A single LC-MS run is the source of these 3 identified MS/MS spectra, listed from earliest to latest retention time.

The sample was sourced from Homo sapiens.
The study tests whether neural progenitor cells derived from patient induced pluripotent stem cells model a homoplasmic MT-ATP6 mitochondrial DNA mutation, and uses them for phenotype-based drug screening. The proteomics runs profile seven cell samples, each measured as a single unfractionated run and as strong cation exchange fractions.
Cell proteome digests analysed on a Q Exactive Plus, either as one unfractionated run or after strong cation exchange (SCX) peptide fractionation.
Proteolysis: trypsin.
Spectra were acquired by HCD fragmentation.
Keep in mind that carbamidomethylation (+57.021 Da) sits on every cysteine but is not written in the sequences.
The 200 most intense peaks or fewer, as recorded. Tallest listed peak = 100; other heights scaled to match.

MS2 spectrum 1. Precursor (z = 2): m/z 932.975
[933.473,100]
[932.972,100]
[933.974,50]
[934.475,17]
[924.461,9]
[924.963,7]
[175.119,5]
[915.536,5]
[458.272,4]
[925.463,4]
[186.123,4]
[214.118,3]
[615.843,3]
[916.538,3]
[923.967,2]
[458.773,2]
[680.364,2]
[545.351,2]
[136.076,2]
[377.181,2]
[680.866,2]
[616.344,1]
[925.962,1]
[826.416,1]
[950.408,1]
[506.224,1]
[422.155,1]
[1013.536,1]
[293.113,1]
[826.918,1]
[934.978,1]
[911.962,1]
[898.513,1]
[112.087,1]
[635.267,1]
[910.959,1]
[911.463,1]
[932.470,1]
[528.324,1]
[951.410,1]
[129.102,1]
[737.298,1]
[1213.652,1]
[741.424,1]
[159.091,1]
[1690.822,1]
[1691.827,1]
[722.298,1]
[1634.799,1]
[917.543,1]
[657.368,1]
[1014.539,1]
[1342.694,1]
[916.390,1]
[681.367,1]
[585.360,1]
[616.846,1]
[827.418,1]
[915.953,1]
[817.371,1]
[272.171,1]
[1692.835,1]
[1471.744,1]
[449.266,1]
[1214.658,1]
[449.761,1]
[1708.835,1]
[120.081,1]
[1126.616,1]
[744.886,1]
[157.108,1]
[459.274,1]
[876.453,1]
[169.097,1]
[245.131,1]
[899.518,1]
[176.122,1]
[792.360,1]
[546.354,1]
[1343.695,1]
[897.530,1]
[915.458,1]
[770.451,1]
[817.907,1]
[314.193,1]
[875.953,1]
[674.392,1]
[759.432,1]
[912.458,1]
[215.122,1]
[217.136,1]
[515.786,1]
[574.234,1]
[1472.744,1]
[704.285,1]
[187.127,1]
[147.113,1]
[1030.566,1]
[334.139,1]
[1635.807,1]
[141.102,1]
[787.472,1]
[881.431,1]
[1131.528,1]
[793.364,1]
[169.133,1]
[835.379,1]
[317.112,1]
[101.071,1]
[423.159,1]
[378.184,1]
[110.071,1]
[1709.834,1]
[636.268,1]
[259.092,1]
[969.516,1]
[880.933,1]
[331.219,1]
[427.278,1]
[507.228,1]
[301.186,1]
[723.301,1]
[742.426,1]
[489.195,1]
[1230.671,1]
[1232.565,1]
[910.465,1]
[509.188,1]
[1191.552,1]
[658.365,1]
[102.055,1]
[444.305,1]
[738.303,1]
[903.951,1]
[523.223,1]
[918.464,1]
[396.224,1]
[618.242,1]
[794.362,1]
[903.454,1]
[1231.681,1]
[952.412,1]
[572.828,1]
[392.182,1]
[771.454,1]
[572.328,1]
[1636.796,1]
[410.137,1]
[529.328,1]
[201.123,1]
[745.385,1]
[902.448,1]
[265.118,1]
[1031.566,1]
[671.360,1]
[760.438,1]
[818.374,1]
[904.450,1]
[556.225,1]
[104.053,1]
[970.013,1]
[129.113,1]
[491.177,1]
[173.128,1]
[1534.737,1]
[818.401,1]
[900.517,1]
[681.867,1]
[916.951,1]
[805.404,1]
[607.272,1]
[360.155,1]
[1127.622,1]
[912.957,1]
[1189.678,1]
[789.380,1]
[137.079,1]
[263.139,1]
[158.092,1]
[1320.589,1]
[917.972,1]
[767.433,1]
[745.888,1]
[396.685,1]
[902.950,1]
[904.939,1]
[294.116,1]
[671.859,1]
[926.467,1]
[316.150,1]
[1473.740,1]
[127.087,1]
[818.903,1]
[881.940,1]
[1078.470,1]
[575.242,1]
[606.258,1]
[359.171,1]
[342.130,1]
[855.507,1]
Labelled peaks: 175.119 is y1 +R | 331.219 is y2 +R | 444.305 is y3 +L | 545.351 is y4 +T | 674.392 is y5 +E | 787.472 is y6 +L | 915.536 is y7 +Q | 458.272 is y7^2 | 1030.566 is y8 +D | 515.786 is y8^2 | 572.328 is y9^2 +L | 1230.671 is y10 +S | 615.843 is y10^2 | 680.364 is y11^2 +E | 744.886 is y12^2 +E | 826.416 is y13^2 +Y | 875.953 is y14^2 +V | 214.118 is b2 +NV | 377.181 is b3 +Y | 506.224 is b4 +E | 635.267 is b5 +E | 722.298 is b6 +S | 835.379 is b7 +L | 950.408 is b8 +D | 1078.470 is b9 +Q | 1191.552 is b10 +L | 1320.589 is b11 +E | 1534.737 is b13 +TL | 1690.822 is b14 +R | 157.108 is y1-H2O | 158.092 is y1-NH3 | 314.193 is y2-NH3 | 427.278 is y3-NH3 | 528.324 is y4-NH3 | 657.368 is y5-NH3 | 770.451 is y6-NH3 | 897.530 is y7-H2O | 898.513 is y7-NH3 | 449.266 is y7-H2O^2 | 449.761 is y7-NH3^2 | 1013.536 is y8-NH3 | 1126.616 is y9-NH3 | 1213.652 is y10-NH3 | 1342.694 is y11-NH3 | 671.360 is y11-H2O^2 | 1471.744 is y12-NH3 | 1634.799 is y13-NH3 | 817.907 is y13-NH3^2 | 359.171 is b3-H2O | 360.155 is b3-NH3 | 489.195 is b4-NH3 | 618.242 is b5-NH3 | 704.285 is b6-H2O | 817.371 is b7-H2O | 186.123 is a2 | 607.272 is a5 | 923.967 is precursor-H2O^2 | 924.461 is precursor-NH3^2 | 932.972 is precursor^2 | 173.128 is int SL-CO | 201.123 is int SL | 259.092 is int EE | 263.139 is int VY | 265.118 is int YE-CO | 293.113 is int YE | 316.150 is int SLD | 392.182 is int VYE | 422.155 is int YEE | 509.188 is int YEES | 101.071 is immonium Q | 102.055 is immonium E | 112.087 is immonium R-NH3 | 129.113 is immonium R | 136.076 is immonium Y | 137.079 is immonium Y M+1 | 176.122 is y1 M+1 | 187.127 is a2 M+1 | 215.122 is b2 M+1 | 294.116 is int YE M+1 | 378.184 is b3 M+1 | 423.159 is int YEE M+1 | 458.773 is y7^2 M+1 | 459.274 is y7^2 M+2 | 507.228 is b4 M+1 | 529.328 is y4-NH3 M+1 | 546.354 is y4 M+1 | 572.828 is y9^2 M+1 | 616.344 is y10^2 M+1 | 616.846 is y10^2 M+2 | 636.268 is b5 M+1 | 658.365 is y5-NH3 M+1 | 671.859 is y11-H2O^2 M+1 | 680.866 is y11^2 M+1 | 681.367 is y11^2 M+2 | 681.867 is y11^2 M+3 | 723.301 is b6 M+1 | 745.385 is y12^2 M+1 | 745.888 is y12^2 M+2 | 771.454 is y6-NH3 M+1 | 818.374 is b7-H2O M+1 | 818.401 is y13-NH3^2 M+1 | 818.903 is y13-NH3^2 M+2 | 826.918 is y13^2 M+1 | 827.418 is y13^2 M+2 | 876.453 is y14^2 M+1 | 899.518 is y7-NH3 M+1 | 900.517 is y7-NH3 M+2 | 916.538 is y7 M+1 | 917.543 is y7 M+2 | 924.963 is precursor-NH3^2 M+1 | 925.463 is precursor-NH3^2 M+2 | 925.962 is precursor-NH3^2 M+3 | 933.473 is precursor^2 M+1 | 933.974 is precursor^2 M+2 | 934.475 is precursor^2 M+3 | 951.410 is b8 M+1 | 952.412 is b8 M+2 | 1014.539 is y8-NH3 M+1 | 1031.566 is y8 M+1 | 1127.622 is y9-NH3 M+1 | 1214.658 is y10-NH3 M+1 | 1231.681 is y10 M+1 | 1343.695 is y11-NH3 M+1 | 1472.744 is y12-NH3 M+1 | 1473.740 is y12-NH3 M+2 | 1635.807 is y13-NH3 M+1 | 1636.796 is y13-NH3 M+2 | 1691.827 is b14 M+1 | 1692.835 is b14 M+2
Top hit: NVYEESLDQLETLRR 0.99
Species: Homo sapiens

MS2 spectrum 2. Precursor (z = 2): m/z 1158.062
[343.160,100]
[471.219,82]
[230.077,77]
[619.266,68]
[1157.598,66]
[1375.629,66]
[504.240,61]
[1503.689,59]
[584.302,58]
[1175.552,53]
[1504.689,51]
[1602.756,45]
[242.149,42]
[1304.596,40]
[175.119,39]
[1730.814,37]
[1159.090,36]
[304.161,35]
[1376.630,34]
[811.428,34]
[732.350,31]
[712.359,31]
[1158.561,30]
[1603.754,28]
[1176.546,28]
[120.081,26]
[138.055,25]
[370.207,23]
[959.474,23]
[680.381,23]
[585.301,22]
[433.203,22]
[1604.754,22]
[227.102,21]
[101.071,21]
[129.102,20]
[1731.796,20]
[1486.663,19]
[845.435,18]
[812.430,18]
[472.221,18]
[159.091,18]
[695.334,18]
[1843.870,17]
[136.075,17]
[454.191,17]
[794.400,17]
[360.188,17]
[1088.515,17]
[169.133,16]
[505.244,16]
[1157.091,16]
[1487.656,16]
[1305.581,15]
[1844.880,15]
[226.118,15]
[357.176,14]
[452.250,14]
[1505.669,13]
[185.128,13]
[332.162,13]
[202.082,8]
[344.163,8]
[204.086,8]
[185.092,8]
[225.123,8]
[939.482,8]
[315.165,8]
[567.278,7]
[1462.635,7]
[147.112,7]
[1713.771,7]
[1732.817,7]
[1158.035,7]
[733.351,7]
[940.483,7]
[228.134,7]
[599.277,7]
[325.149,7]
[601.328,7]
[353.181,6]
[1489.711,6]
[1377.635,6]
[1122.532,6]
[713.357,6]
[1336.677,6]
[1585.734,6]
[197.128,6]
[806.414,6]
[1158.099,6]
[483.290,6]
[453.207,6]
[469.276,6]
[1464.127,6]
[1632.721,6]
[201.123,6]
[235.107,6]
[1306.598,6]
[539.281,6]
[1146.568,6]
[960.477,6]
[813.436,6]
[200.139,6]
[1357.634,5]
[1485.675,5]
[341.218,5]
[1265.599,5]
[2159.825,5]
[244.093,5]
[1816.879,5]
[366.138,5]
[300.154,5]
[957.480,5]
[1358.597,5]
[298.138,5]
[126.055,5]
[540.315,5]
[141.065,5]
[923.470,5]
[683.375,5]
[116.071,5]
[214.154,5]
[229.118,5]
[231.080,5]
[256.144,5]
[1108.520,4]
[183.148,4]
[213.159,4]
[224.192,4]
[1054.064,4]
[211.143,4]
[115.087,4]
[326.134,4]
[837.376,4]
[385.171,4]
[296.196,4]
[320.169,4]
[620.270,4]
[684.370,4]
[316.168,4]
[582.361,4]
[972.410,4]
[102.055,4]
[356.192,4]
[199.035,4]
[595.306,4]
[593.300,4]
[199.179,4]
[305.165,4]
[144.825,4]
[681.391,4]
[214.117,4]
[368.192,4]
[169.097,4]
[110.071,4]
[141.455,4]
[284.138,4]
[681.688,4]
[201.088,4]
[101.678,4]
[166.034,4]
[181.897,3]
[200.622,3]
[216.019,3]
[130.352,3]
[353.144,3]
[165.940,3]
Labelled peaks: 175.119 is y1 +R | 304.161 is y2 +E | 433.203 is y3 +E | 504.240 is y4 +A | 619.266 is y5 +D | 732.350 is y6 +L | 845.435 is y7 +L | 959.474 is y8 +N | 1088.515 is y9 +E | 1175.552 is y10 +S | 1304.596 is y11 +E | 1375.629 is y12 +A | 1503.689 is y13 +Q | 1602.756 is y14 +V | 1730.814 is y15 +Q | 230.077 is b2 +ND | 343.160 is b3 +L | 471.219 is b4 +Q | 584.302 is b5 +L | 712.359 is b6 +Q | 811.428 is b7 +V | 939.482 is b8 +Q | 1358.597 is y12-NH3 | 1485.675 is y13-H2O | 1486.663 is y13-NH3 | 1585.734 is y14-NH3 | 325.149 is b3-H2O | 326.134 is b3-NH3 | 453.207 is b4-H2O | 454.191 is b4-NH3 | 567.278 is b5-NH3 | 695.334 is b6-NH3 | 794.400 is b7-NH3 | 1122.532 is b10-NH3 | 202.082 is a2 | 315.165 is a3 | 684.370 is a6 | 200.139 is int QV-CO | 201.088 is int AE | 201.123 is int DL-CO | 214.154 is int LQ-CO | 228.134 is int QV | 229.118 is int DL | 242.149 is int LQ | 244.093 is int EN | 300.154 is int LDA | 341.218 is int LQV | 356.192 is int QVQ | 357.176 is int DLQ | 370.207 is int QLQ | 469.276 is int QLQV | 483.290 is int LQLQ | 101.071 is immonium Q | 102.055 is immonium E | 231.080 is b2 M+1 | 305.165 is y2 M+1 | 344.163 is b3 M+1 | 472.221 is b4 M+1 | 505.244 is y4 M+1 | 585.301 is b5 M+1 | 620.270 is y5 M+1 | 713.357 is b6 M+1 | 733.351 is y6 M+1 | 812.430 is b7 M+1 | 813.436 is b7 M+2 | 940.483 is b8 M+1 | 960.477 is y8 M+1 | 1176.546 is y10 M+1 | 1376.630 is y12 M+1 | 1377.635 is y12 M+2 | 1487.656 is y13-NH3 M+1 | 1504.689 is y13 M+1 | 1603.754 is y14 M+1 | 1604.754 is y14 M+2
Top hit: NDLQLQVQAESENLLDAEER as its M+1 isotope 0.90
Species: Homo sapiens

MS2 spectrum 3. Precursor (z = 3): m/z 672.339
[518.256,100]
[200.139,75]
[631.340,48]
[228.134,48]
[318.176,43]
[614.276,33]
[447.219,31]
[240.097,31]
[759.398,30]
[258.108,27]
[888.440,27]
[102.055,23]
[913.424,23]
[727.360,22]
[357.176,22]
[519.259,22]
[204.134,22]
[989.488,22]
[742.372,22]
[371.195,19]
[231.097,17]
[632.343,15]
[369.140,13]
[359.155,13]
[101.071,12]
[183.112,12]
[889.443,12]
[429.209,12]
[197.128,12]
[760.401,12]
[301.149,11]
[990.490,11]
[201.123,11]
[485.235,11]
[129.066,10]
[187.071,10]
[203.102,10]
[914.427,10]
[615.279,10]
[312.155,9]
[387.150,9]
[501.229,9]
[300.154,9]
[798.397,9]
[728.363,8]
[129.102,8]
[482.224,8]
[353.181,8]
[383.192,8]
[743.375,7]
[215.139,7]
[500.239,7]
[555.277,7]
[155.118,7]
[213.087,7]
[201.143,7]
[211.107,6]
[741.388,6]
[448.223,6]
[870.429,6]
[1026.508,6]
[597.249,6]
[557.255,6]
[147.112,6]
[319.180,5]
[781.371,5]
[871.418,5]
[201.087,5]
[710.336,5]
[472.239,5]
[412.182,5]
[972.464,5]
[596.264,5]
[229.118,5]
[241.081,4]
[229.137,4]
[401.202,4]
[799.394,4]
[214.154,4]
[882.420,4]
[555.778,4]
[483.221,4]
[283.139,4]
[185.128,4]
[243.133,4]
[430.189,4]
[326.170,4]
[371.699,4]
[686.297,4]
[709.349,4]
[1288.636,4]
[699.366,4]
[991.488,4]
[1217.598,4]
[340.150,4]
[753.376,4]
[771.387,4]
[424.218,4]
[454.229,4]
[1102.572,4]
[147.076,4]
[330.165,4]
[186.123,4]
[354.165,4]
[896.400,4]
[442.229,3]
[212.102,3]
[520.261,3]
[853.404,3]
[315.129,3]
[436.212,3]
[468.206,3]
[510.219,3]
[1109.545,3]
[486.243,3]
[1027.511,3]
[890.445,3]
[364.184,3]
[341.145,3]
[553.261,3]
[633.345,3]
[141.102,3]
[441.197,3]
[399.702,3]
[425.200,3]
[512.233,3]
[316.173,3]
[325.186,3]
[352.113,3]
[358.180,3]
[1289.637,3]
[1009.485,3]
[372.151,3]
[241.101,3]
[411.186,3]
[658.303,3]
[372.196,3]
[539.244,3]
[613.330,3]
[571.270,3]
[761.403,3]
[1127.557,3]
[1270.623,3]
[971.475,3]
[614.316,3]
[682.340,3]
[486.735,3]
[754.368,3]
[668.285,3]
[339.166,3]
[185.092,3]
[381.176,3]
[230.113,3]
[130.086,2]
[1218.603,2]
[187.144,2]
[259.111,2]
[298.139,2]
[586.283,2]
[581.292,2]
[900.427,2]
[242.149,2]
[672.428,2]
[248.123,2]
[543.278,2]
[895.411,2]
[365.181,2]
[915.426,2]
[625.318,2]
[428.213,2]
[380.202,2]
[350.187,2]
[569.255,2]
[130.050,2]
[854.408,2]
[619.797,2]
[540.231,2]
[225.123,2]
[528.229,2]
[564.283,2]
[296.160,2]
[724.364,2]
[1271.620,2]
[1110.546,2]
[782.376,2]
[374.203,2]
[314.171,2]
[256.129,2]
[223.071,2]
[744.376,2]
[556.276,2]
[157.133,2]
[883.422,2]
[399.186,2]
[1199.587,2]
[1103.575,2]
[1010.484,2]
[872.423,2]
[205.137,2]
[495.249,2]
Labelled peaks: 147.112 is y1 +K | 204.134 is y2 +G | 318.176 is y3 +N | 447.219 is y4 +E | 518.256 is y5 +A | 631.340 is y6 +I | 316.173 is y6^2 | 759.398 is y7 +Q | 380.202 is y7^2 | 888.440 is y8 +E | 989.488 is y9 +T | 495.249 is y9^2 | 1102.572 is y10 +L | 1217.598 is y11 +D | 1288.636 is y12 +A | 228.134 is b2 +NL | 357.176 is b3 +E | 485.235 is b4 +Q | 614.276 is b5 +E | 727.360 is b6 +I | 798.397 is b7 +A | 913.424 is b8 +D | 1026.508 is b9 +L | 1127.557 is b10 +T | 129.102 is y1-H2O | 130.086 is y1-NH3 | 186.123 is y2-H2O | 301.149 is y3-NH3 | 429.209 is y4-H2O | 430.189 is y4-NH3 | 501.229 is y5-NH3 | 613.330 is y6-H2O | 614.316 is y6-NH3 | 741.388 is y7-H2O | 742.372 is y7-NH3 | 371.195 is y7-H2O^2 | 870.429 is y8-H2O | 871.418 is y8-NH3 | 436.212 is y8-NH3^2 | 971.475 is y9-H2O | 972.464 is y9-NH3 | 486.735 is y9-NH3^2 | 543.278 is y10-NH3^2 | 1199.587 is y11-H2O | 1270.623 is y12-H2O | 211.107 is b2-NH3 | 339.166 is b3-H2O | 340.150 is b3-NH3 | 468.206 is b4-NH3 | 596.264 is b5-H2O | 597.249 is b5-NH3 | 709.349 is b6-H2O | 710.336 is b6-NH3 | 781.371 is b7-NH3 | 895.411 is b8-H2O | 896.400 is b8-NH3 | 1009.485 is b9-NH3 | 1109.545 is b10-H2O | 200.139 is a2 | 586.283 is a5 | 699.366 is a6 | 157.133 is int IA-CO | 185.128 is int IA | 187.071 is int AD | 187.144 is int LT-CO | 197.128 is int LT-H2O | 201.087 is int AE | 201.123 is int DL-CO | 203.102 is int TE-CO | 213.087 is int TE-H2O | 214.154 is int QI-CO | 215.139 is int LT | 225.123 is int LE-H2O | 229.118 is int DL | 230.113 is int EQ-CO | 231.097 is int TE | 240.097 is int EQ-H2O | 242.149 is int QI | 243.133 is int LE | 258.108 is int EQ | 296.160 is int EIA-H2O | 300.154 is int IAD | 312.155 is int DLT-H2O | 314.171 is int EIA | 315.129 is int AEN | 330.165 is int DLT | 341.145 is int TEQ-H2O | 359.155 is int TEQ | 369.140 is int EQE-H2O | 372.151 is int AENG | 387.150 is int EQE | 401.202 is int ADLT | 428.213 is int IAEN | 442.229 is int QEIA | 472.239 is int LTEQ | 101.071 is immonium Q | 102.055 is immonium E | 201.143 is a2 M+1 | 205.137 is y2 M+1 | 229.137 is b2 M+1 | 241.101 is int EQ-H2O M+1 | 259.111 is int EQ M+1 | 319.180 is y3 M+1 | 358.180 is b3 M+1 | 371.699 is y7-H2O^2 M+1 | 448.223 is y4 M+1 | 486.243 is b4 M+1 | 519.259 is y5 M+1 | 520.261 is y5 M+2 | 615.279 is b5 M+1 | 632.343 is y6 M+1 | 633.345 is y6 M+2 | 728.363 is b6 M+1 | 743.375 is y7-NH3 M+1 | 744.376 is y7-NH3 M+2 | 760.401 is y7 M+1 | 761.403 is y7 M+2 | 782.376 is b7-NH3 M+1 | 799.394 is b7 M+1 | 872.423 is y8-NH3 M+1 | 889.443 is y8 M+1 | 890.445 is y8 M+2 | 914.427 is b8 M+1 | 915.426 is b8 M+2 | 990.490 is y9 M+1 | 991.488 is y9 M+2 | 1010.484 is b9-NH3 M+1 | 1027.511 is b9 M+1 | 1103.575 is y10 M+1 | 1110.546 is b10-H2O M+1 | 1218.603 is y11 M+1 | 1271.620 is y12-H2O M+1 | 1289.637 is y12 M+1
Top hit: NLEQEIADLTEQIAENGK 0.99
Species: Homo sapiens